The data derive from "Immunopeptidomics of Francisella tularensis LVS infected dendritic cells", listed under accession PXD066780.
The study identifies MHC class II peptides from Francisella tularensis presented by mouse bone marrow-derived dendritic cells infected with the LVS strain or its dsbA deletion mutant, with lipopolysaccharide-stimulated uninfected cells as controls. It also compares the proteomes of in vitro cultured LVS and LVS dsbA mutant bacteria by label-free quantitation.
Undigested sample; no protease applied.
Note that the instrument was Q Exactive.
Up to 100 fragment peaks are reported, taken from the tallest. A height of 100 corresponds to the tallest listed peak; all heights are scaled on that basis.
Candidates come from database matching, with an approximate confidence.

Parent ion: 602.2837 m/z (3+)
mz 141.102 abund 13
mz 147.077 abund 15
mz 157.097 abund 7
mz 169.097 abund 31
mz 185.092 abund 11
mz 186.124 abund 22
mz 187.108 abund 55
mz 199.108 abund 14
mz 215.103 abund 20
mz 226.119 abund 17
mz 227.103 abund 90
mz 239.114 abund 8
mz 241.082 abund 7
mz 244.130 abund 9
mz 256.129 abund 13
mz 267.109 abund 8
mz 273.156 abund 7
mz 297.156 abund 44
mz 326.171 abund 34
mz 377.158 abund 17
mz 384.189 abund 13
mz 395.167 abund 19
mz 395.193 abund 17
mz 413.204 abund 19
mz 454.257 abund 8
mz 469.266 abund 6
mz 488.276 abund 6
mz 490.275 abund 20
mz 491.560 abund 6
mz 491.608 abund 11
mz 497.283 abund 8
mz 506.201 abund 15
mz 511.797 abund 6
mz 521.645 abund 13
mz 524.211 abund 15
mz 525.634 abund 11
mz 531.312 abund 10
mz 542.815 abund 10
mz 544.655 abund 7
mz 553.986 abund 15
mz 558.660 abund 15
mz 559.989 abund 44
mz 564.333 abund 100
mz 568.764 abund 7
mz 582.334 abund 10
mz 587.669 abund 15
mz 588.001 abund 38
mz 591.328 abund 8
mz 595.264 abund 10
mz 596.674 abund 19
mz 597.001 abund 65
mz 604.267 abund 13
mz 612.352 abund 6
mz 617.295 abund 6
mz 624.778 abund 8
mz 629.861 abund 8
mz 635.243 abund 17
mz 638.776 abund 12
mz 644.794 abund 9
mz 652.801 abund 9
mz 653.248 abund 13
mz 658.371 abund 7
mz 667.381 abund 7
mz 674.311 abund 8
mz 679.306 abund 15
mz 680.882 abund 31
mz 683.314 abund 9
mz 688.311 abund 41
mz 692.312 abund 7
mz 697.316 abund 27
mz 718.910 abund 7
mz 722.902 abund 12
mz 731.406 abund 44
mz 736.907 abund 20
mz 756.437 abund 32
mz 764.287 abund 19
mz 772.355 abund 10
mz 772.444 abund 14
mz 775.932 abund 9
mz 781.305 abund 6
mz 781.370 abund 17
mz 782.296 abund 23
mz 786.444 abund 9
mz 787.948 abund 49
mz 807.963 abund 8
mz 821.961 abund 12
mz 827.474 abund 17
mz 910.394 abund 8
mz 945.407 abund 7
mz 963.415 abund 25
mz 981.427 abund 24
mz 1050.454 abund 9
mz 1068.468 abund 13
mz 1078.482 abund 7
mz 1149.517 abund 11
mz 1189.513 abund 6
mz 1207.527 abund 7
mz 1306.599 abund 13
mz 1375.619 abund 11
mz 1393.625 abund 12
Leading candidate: EQHEEEKAPEVSPAQP (secure)
Mods: none
Elemental formula: C76H117N21O30
Calculated mass: 1803.8275 Da
Precursor mass error: +1.0 ppm
Intensity explained: 36%
Bonds covered: 11 of 15
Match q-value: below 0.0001
From protein: Protein PRRC2C (Prrc2c, Q3TLH4)
Taxon: Mus musculus
Residues whose order the peaks leave open: E1-H3, P13-A14, Q15-P16
Ions assigned: 244.130 y2; 395.167 b3; 524.211 b4; 653.248 b5; 782.296 b6; 910.394 b7; 981.427 b8; 1078.482 b9; 1207.527 b10; 604.267 b10(2+); 1306.599 b11; 1393.625 b12; 697.316 b12(2+); 226.119 y2-H2O; 227.103 y2-NH3; 297.156 y3-H2O; 395.193 y4-NH3; 241.082 b2-NH3; 377.158 b3-H2O; 506.201 b4-H2O; 635.243 b5-H2O; 764.287 b6-H2O; 963.415 b8-H2O; 1189.513 b10-H2O; 595.264 b10-H2O(2+); 644.794 b11-H2O(2+); 1375.619 b12-H2O; 688.311 b12-H2O(2+); 772.355 b14-H2O(2+); 256.129 SPA internal; 326.171 PEV internal; 384.189 SPAQ internal; 413.204 PEVS internal